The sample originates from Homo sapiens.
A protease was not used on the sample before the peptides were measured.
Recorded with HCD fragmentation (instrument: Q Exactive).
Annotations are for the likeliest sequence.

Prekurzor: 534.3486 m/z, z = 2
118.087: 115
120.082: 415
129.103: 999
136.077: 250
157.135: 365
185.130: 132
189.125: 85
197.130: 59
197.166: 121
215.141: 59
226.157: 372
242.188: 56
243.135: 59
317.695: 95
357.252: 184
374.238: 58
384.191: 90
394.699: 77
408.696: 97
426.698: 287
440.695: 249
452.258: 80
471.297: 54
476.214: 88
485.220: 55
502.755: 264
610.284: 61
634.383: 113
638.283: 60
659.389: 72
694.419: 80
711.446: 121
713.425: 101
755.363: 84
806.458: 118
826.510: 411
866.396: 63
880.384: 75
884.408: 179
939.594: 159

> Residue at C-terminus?
Leucine or isoleucine (L/I).

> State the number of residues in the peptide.
Length: 9 residues.

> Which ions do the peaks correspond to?
| m/z | ion |
|---|---|
| 357.252 | y3+ |
| 471.297 | y4+ |
| 713.425 | y6+ |
| 826.510 | y7+ |
| 939.594 | y8+ |
| 242.188 | b2+ |
| 711.446 | b6+ |
| 694.419 | b6-NH3+ |

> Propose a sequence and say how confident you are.
1. KILEINPKL (near certain)

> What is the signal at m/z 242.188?
The signal at m/z 242.188 is annotated b2+: the first 2 residues (KI), charge 1+.

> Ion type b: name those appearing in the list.
b2 and b6.

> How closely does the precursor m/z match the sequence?
The calculated m/z equals 534.3448; accordingly, the error equals +7.1 ppm.